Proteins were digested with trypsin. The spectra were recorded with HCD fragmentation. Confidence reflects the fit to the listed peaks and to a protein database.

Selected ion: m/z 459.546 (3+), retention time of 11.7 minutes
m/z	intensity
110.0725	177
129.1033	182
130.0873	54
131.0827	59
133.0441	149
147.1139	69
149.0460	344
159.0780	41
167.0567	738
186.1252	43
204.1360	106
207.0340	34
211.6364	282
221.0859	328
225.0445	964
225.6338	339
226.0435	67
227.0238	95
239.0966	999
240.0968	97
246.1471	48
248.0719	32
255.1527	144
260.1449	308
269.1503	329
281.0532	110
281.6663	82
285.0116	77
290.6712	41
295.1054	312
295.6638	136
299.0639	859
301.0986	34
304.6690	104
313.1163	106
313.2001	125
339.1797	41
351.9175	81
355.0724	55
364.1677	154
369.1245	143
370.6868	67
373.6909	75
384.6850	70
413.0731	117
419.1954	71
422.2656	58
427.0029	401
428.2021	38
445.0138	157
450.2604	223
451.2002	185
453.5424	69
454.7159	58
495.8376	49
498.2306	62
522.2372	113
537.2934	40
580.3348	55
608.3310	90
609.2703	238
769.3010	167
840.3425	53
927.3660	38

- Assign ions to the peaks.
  {"147.11": "y1", "204.14": "y2", "364.17": "y3", "451.20": "y4", "522.24": "y5", "609.27": "y6", "769.30": "y7", "840.34": "y8", "927.37": "y9", "313.20": "b3", "450.26": "b4", "225.63": "b4^2", "537.29": "b5", "269.15": "b5^2", "608.33": "b6", "304.67": "b6^2", "384.69": "b7^2", "428.20": "b8^2", "129.10": "y1-H2O", "130.09": "y1-NH3", "186.13": "y2-H2O", "260.14": "b5-H2O^2", "295.66": "b6-H2O^2", "419.20": "b8-H2O^2", "454.72": "b9-H2O^2", "498.23": "b10-H2O^2", "422.27": "a4", "580.33": "a6", "453.54": "parent-H2O^3", "110.07": "Imm-H", "133.04": "Imm-C(cam)"}

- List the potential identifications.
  {"RVGHSAC(+57.02)SASC(+57.02)GK": "confident, 99%"}

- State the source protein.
  ADAMTS-like protein 4 (ADAMTSL4, Q6UY14), residues 670 to 682.